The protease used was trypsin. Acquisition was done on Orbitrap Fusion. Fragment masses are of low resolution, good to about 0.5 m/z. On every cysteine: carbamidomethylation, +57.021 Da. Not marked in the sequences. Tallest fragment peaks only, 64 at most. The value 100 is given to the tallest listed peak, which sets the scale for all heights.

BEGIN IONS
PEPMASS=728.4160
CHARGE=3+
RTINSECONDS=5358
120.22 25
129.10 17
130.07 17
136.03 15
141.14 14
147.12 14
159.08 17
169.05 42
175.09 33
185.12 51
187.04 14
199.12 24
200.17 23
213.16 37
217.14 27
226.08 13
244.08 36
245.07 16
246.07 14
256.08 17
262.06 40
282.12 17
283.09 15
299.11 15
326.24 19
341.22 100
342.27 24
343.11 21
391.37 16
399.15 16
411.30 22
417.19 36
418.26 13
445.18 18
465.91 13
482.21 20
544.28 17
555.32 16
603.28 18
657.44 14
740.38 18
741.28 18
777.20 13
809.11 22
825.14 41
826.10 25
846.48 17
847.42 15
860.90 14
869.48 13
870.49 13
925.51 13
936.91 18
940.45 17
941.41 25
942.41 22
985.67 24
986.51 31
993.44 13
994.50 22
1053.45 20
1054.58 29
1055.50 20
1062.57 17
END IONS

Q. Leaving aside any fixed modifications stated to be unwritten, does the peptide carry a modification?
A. No modifications to list.

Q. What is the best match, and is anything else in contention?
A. LVVAALHWDGPVSGLIASHLK
Probability: 99%

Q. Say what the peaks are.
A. 147.12: y1 | 555.32: y5 | 391.37: y7++ | 925.51: y9 | 740.38: y14++ | 809.11: y15++ | 936.91: y18++ | 986.51: y19++ | 213.16: b2 | 1062.57: b10 | 129.10: y1-H2O | 185.12: a2 | 159.08: imm. W